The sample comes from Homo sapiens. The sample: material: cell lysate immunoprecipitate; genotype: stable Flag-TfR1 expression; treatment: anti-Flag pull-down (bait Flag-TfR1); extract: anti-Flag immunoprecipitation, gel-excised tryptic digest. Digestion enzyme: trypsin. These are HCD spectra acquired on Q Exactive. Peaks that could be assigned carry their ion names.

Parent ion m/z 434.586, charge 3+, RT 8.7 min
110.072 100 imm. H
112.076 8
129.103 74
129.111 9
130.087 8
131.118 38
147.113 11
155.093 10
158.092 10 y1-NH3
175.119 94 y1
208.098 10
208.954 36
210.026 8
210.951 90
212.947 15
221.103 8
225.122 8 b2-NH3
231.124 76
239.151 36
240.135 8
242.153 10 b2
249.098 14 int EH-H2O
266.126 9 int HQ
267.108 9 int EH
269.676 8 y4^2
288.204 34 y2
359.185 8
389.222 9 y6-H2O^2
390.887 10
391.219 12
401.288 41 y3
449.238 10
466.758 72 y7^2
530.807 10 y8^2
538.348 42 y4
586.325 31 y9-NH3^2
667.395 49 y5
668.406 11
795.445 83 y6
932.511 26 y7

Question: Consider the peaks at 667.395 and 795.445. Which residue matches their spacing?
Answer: The distance between the peaks is 128.050, which fits the residue mass of glutamine (Q), 128.059.

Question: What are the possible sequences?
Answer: IQKHQEHILR, 99%

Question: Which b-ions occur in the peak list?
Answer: b2.

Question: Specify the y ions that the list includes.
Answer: y1, y2, y3, y4, y5, y6, y7 and y8.